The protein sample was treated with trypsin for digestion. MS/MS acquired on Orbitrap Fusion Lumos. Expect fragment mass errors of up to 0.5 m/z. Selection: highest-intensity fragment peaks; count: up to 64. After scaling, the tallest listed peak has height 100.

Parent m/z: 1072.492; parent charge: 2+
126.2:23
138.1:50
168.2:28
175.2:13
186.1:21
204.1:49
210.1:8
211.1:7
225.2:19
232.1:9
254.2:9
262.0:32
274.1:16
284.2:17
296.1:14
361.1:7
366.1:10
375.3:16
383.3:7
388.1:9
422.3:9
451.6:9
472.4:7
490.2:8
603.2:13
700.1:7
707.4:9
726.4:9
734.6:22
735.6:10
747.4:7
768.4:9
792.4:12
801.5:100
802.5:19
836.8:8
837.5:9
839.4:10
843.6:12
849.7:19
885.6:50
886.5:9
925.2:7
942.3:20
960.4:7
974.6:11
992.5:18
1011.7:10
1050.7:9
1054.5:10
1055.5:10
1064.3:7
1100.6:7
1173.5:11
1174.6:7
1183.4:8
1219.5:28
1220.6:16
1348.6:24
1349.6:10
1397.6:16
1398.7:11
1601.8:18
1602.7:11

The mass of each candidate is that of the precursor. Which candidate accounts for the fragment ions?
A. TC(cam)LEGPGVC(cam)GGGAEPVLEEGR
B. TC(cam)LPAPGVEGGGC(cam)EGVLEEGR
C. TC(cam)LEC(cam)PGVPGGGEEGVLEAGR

B - TC(cam)LPAPGVEGGGC(cam)EGVLEEGR. Looking at matched b and y ions, we get 11 for A, 16 for B and 6 for C.

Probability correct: 0.99
What each peak is: 175.2 = y1; 232.1 = y2; 262.0 = b2; 361.1 = y3; 375.3 = b3; 490.2 = y4; 603.2 = y5; 768.4 = a8; 801.5 = y16++; 885.6 = y18++; 942.3 = y19++; 1064.3 = precursor-NH3++; 1219.5 = y12; 1220.6 = y12 M+1; 1348.6 = y13; 1349.6 = y13 M+1; 1601.8 = y16; 1602.7 = y16 M+1